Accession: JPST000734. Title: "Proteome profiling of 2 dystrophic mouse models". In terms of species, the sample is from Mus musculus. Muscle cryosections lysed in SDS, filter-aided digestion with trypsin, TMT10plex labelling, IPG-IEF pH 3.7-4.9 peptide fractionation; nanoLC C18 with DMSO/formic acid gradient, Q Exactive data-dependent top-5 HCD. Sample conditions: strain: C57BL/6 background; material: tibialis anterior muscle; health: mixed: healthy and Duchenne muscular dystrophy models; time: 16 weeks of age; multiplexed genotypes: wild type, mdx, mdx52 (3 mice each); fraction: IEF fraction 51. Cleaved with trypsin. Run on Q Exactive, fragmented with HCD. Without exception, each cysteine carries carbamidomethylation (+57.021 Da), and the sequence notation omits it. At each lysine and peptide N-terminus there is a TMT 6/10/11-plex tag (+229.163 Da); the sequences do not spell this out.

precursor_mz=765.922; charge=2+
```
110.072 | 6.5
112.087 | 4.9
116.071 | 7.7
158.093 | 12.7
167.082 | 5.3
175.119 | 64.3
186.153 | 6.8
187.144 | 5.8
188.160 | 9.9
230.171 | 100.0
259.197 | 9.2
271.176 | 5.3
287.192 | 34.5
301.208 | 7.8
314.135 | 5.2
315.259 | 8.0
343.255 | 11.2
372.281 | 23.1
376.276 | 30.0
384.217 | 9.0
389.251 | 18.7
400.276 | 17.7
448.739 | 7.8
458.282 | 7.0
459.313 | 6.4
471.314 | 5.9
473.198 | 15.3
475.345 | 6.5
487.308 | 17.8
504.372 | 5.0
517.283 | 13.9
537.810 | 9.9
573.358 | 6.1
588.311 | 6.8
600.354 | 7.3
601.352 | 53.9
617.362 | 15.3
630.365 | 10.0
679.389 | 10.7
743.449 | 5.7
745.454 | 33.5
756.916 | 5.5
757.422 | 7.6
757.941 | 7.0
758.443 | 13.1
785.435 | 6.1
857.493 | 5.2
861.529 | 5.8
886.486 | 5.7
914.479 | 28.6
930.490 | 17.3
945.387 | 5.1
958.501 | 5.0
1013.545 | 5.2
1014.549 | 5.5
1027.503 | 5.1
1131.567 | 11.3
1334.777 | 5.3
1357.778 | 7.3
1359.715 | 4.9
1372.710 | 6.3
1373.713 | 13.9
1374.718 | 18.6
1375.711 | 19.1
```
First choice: GLSNPSEVETLR
Estimated probability: 0.99
Close rivals: none
Modified residues: only the fixed ones; Monoisotopic mass: 1529.8252 Da; Matched intensity: 57%; Cleavages seen: 9 of 11; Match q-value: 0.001; Taxon: Mus musculus
Peak labels:
immonium R-NH3	112.087
y1-NH3	158.093
y1	175.119
cleaved tag	230.171
a1	259.197
y2-NH3	271.176
b1	287.192
internal PSE	314.135
a2	372.281
y3	389.251
b2	400.276
a3	459.313
b3	487.308
a4	573.358
b4	601.352
y5	617.362
parent-H2O²⁺	756.916
parent-H2O²⁺ M+1	757.422
b6	785.435
a7	886.486
b7	914.479
y8	930.490
b8	1013.545
b8 M+1	1014.549
y9-NH3	1027.503
y10	1131.567